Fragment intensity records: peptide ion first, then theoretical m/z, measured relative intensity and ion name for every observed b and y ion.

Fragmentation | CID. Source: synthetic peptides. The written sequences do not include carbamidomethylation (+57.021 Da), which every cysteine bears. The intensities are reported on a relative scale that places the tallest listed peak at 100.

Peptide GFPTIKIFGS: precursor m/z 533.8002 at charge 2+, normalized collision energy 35
[205.097 2] b2
[423.224 5] y4
[431.755 100] y8(2+)
[505.289 2] y9(2+)
[516.282 10] b5
[551.319 3] y5
[664.403 1] y6
[757.461 2] b7
[765.451 1] y7
[862.503 7] y8
[904.529 1] b8

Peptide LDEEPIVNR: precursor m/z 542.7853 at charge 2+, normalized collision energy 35
[175.119 2] y1
[229.118 17] b2
[289.162 11] y2
[299.687 7] y5(2+)
[358.161 10] b3
[364.208 1] y6(2+)
[388.230 10] y3
[428.730 12] y7(2+)
[486.243 10] y8(2+)
[487.203 81] b4
[501.314 6] y4
[598.367 100] y5
[697.340 5] b6
[727.410 19] y6
[796.409 8] b7
[856.452 27] y7
[910.452 2] b8
[971.479 4] y8

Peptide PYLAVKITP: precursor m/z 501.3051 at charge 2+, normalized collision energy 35
[217.118 21] y2
[261.123 61] b2
[279.186 4] y5(2+)
[314.705 7] y6(2+)
[374.207 36] b3
[443.773 57] b8(2+)
[445.245 64] b4
[458.297 36] y4
[544.313 36] b5
[557.366 14] y5
[628.403 64] y6
[741.487 89] y7
[785.492 21] b7
[886.540 100] b8

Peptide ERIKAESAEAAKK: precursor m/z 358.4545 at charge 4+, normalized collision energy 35
[147.113 12] y1
[173.626 12] y3(2+)
[200.121 12] b3(2+)
[209.145 100] y4(2+)
[275.208 16] y2
[286.151 12] b2
[295.831 6] b8(3+)
[299.687 6] b5(2+)
[302.163 9] y9(3+)
[309.184 6] y6(2+)
[338.845 9] b9(3+)
[344.861 9] y10(3+)
[346.245 53] y3
[352.701 12] y7(2+)
[364.208 9] b6(2+)
[382.556 9] y11(3+)
[399.235 38] b3
[407.725 38] b7(2+)
[417.282 91] y4
[428.902 53] b12(3+)
[434.589 97] y12(3+)
[443.243 59] b8(2+)
[452.740 22] y9(2+)
[507.764 41] b9(2+)
[527.330 19] b4
[543.283 12] b10(2+)
[546.325 19] y5
[578.801 6] b11(2+)
[704.394 3] y7
[727.410 3] b6

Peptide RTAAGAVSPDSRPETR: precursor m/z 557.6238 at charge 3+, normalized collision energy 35
[175.119 1] y1
[276.167 8] y2
[373.201 100] y6(2+)
[457.252 1] b5
[479.241 3] y8(2+)
[502.262 11] y4
[507.254 1] b11(2+)
[522.757 8] y9(2+)
[528.289 4] b6
[585.305 4] b12(2+)
[627.357 4] b7
[636.321 2] y12(2+)
[671.839 1] y13(2+)
[698.352 14] b14(2+)
[707.358 2] y14(2+)
[714.389 4] b8
[745.395 1] y6
[748.876 4] b15(2+)
[757.882 9] y15(2+)
[926.469 40] b10

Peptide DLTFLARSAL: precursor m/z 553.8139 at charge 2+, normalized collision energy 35
[203.139 4] y2
[229.118 7] b2
[290.171 8] y3
[330.166 11] b3
[409.232 2] b7(2+)
[439.758 31] y8(2+)
[446.272 21] y4
[452.748 7] b8(2+)
[477.234 12] b4
[488.267 100] b9(2+)
[496.300 3] y9(2+)
[517.309 37] y5
[590.318 21] b5
[630.393 27] y6
[661.356 15] b6
[777.462 21] y7
[817.457 19] b7
[878.509 18] y8
[904.489 15] b8
[975.526 42] b9

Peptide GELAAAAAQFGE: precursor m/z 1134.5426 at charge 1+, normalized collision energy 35
[442.230 2] b5
[480.209 2] y4
[513.267 3] b6
[551.246 4] y5
[584.304 19] b7
[622.283 9] y6
[655.341 26] b8
[693.320 12] y7
[764.357 8] y8
[783.400 47] b9
[835.394 4] y9
[930.468 100] b10
[987.489 43] b11

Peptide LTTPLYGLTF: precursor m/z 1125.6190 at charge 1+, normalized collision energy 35
[526.324 1] b5
[600.303 17] y5
[689.387 10] b6
[713.387 2] y6
[746.408 8] b7
[810.440 100] y7
[859.492 40] b8
[911.487 41] y8
[960.540 31] b9
[1012.535 1] y9

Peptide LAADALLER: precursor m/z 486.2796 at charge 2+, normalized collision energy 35
[175.119 3] y1
[185.128 25] b2
[256.166 6] b3
[304.162 14] y2
[371.193 13] b4
[394.219 5] y7(2+)
[417.246 28] y3
[429.738 2] y8(2+)
[442.230 14] b5
[530.330 25] y4
[555.314 15] b6
[601.367 20] y5
[668.398 10] b7
[716.394 25] y6
[787.431 100] y7
[797.440 4] b8
[858.468 10] y8

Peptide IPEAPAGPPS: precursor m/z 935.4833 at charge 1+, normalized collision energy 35
[300.155 16] y3
[357.177 9] y4
[411.224 4] b4
[428.214 2] y5
[508.277 2] b5
[525.267 100] y6
[579.314 23] b6
[596.304 31] y7
[636.335 59] b7
[725.346 4] y8
[733.388 14] b8
[822.399 25] y9
[830.441 50] b9

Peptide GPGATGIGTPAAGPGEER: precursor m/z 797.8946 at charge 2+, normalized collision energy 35
[283.140 2] b4
[304.162 2] y2
[384.188 5] b5
[433.204 1] y3
[441.209 5] b6
[442.217 2] y9(2+)
[490.226 2] y4
[492.741 4] y10(2+)
[554.293 9] b7
[577.794 1] y12(2+)
[587.278 13] y5
[606.304 2] y13(2+)
[611.315 10] b8
[644.300 33] y6
[656.828 3] y14(2+)
[692.347 3] y15(2+)
[712.362 11] b9
[715.337 18] y7
[720.857 2] y16(2+)
[769.384 6] y17(2+)
[786.374 3] y8
[809.415 2] b10
[880.452 3] b11
[883.427 100] y9
[951.489 8] b12
[984.474 21] y10
[1008.511 3] b13
[1041.496 84] y11
[1154.580 9] y12
[1211.601 22] y13
[1291.628 3] b16
[1312.649 12] y14
[1383.686 1] y15
[1420.670 3] b17
[1440.708 1] y16

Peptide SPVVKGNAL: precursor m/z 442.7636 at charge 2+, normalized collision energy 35
[132.102 10] y1
[185.092 32] b2
[203.139 9] y2
[284.160 41] b3
[284.676 6] b6(2+)
[341.698 6] b7(2+)
[350.721 41] y7(2+)
[374.203 8] y4
[377.216 22] b8(2+)
[383.229 35] b4
[399.248 90] y8(2+)
[502.298 48] y5
[511.324 10] b5
[568.345 1] b6
[601.367 100] y6
[682.388 11] b7
[700.435 92] y7
[753.425 45] b8
[797.488 2] y8

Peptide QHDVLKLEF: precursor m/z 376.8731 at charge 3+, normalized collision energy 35
[166.086 48] y1
[240.614 6] b4(2+)
[266.125 1] b2
[297.156 5] b5(2+)
[325.200 7] y5(2+)
[361.203 21] b6(2+)
[381.152 2] b3
[408.213 7] y3
[417.745 4] b7(2+)
[480.220 22] b4
[482.267 100] b8(2+)
[536.308 29] y4
[593.304 6] b5
[649.392 13] y5